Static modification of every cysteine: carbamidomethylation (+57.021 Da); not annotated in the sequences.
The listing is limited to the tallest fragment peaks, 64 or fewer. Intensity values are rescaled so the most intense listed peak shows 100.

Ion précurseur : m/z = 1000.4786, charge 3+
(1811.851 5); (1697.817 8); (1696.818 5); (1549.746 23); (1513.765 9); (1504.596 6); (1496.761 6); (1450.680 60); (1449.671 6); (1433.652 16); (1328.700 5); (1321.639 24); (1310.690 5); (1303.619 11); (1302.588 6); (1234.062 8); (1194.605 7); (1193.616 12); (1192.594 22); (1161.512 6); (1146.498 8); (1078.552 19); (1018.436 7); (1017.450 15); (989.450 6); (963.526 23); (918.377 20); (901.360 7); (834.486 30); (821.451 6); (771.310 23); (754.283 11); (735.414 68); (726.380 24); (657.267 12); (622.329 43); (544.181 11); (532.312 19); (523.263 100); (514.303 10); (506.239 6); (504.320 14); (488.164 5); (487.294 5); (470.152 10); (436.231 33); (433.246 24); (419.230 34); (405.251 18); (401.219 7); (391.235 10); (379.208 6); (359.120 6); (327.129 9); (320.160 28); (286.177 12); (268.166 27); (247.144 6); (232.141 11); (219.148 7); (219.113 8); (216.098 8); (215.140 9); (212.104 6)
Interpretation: ITAFVPNDGCLNFVEENDEVLVSGFGR picked at isotope +1
Conf.: tentative
Alternatives: ITAFVPNDGCLN[Deamidated]FVEENDEVLVSGFGR (speculative); ITAFVPN[Deamidated]DGCLNFVEENDEVLVSGFGR (speculative)
Neutral mass: 2998.414 Da (M+1 peak)
Fragment matches for the leading candidate: 212.104: PN internal, 215.140: b2, 219.113: AF internal, 219.148: FV-CO internal, 232.141: y2, 247.144: FV internal, 268.166: b3-H2O, 286.177: b3, 320.160: TAF internal, 327.129: PND internal, 359.120: END internal, 379.208: y3, 405.251: a4, 419.230: TAFV internal, 433.246: b4, 436.231: y4, 488.164: EEND internal, 504.320: a5, 506.239: y5-NH3, 514.303: b5-H2O, 523.263: y5, 532.312: b5, 544.181: PNDGC internal, 622.329: y6, 657.267: PNDGCL internal, 726.380: b7-NH3, 735.414: y7, 834.486: y8, 963.526: y9, 1078.552: y10, 1192.594: y11, 1234.062: y22++, 1303.619: y12-H2O, 1321.639: y12, 1433.652: y13-NH3, 1449.671: b13, 1450.680: y13, 1549.746: y14, 1696.818: y15, 1697.817: y15 isotope

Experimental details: Digestion enzyme: trypsin. Fragmentation: HCD.